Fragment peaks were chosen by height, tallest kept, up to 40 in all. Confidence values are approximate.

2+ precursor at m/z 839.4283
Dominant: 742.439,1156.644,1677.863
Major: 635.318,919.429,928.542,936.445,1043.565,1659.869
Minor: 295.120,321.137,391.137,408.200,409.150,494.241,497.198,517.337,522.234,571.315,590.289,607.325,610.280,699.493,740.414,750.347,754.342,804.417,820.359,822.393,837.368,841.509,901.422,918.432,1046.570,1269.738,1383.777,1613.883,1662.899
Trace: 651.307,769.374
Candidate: M[Oxidation]FNLLDSVPQSAVIK
Reliability: probable, 90%
PTMs: oxidation on M1
Molecular formula: C75H124N18O23S
Calculated mass: 1676.8807 Da
Intensity explained: 63%
Backbone bonds with an ion: 8 of 14
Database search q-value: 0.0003
Precursor neutral mass: 1676.842 Da
Residues whose order the peaks leave open: M1-F2, P9-Q10, S11-K15
Peaks accounted for: b3-H2O (391.14), b3 (409.15), a4 (494.24), y5 (517.34), b4 (522.23), a5 (607.33), b5 (635.32), y7 (742.44), b6 (750.35), b7-NH3 (820.36), b7 (837.37), y8 (841.51), b8-H2O (918.43), b8-NH3 (919.43), y9 (928.54), b8 (936.45), y10 (1043.57), y11 (1156.64), y12 (1269.74), y13 (1383.78)

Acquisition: Proteolysis: trypsin. Which instrument? timsTOF Pro.